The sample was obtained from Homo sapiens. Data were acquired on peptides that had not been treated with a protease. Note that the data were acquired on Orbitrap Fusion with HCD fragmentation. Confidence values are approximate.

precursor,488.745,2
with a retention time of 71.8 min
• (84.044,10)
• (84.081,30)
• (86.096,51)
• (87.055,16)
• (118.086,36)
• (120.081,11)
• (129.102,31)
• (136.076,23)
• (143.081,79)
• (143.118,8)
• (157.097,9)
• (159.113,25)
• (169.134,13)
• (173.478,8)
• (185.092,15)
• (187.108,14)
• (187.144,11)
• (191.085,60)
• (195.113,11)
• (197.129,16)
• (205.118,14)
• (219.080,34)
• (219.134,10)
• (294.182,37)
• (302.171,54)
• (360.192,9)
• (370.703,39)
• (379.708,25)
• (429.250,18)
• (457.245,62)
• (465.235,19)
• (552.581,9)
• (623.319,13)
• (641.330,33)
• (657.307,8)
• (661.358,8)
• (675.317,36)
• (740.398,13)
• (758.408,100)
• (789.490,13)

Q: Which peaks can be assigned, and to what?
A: {"y1 +V": 118.086, "y2 +S": 205.118, "y3 +P": 302.171, "y4 +Y": 465.235, "y6 +PV": 661.358, "y7 +P": 758.408, "b2 +SM": 219.080, "b6": 675.317, "y2-H2O": 187.108, "y7-H2O": 740.398, "b6-H2O": 657.307, "a2": 191.085, "int. PS-CO": 157.097, "int. PV-CO": 169.134, "int. PS": 185.092, "int. PP": 195.113, "int. PV": 197.129, "int. PPV": 294.182, "int. PVY": 360.192, "int. PPVY": 457.245, "int. PPVYPS": 641.330, "immonium Y": 136.076}

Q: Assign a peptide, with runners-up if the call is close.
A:
* SMPPVYPSV | 0.99

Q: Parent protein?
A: Ankyrin repeat and KH domain-containing protein 1 (ANKHD1, Q8IWZ3), residues 1037 to 1045.

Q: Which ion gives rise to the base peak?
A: Peak at m/z 758.408, assigned y7: the last 7 residues (PPVYPSV), charge 1+.

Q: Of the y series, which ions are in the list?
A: y1, y2, y3, y4, y6 and y7.

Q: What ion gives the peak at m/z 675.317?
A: m/z 675.317 is due to b6, that is, the first 6 residues (SMPPVY), charge 1+.